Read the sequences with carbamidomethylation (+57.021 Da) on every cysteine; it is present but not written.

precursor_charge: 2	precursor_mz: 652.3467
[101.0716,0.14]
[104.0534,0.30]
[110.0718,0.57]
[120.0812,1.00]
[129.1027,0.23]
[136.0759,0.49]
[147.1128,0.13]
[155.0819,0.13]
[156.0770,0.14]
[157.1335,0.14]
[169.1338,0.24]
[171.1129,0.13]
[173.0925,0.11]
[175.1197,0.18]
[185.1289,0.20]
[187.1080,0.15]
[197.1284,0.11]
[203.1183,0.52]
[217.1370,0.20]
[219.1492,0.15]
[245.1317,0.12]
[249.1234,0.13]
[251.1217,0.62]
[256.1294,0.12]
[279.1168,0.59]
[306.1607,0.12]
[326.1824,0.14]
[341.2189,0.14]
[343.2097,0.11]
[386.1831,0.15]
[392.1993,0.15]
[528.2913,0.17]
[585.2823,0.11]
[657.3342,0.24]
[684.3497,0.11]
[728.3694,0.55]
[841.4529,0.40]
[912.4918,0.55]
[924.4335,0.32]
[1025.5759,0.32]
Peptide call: FMIALAENAPAR
Est. probability: 99%
PTMs: none
Molecular formula: C58H94N16O16S
Calculated mass: 1302.6754 Da
Mass error: +2.6 ppm
Matched intensity: 57%
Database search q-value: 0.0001
Observed mass: 1302.679 Da
Fragment ions:
104.0534	immonium M
120.0812	immonium F
157.1335	internal IA-CO
175.1197	y1
185.1289	internal IA
217.1370	internal MI-CO
245.1317	internal MI
251.1217	a2
279.1168	b2
326.1824	y3-NH3
343.2097	y3
392.1993	b3
528.2913	y5
657.3342	y6
728.3694	y7
841.4529	y8
912.4918	y9
1025.5759	y10

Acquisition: Enzyme: trypsin. These are HCD spectra.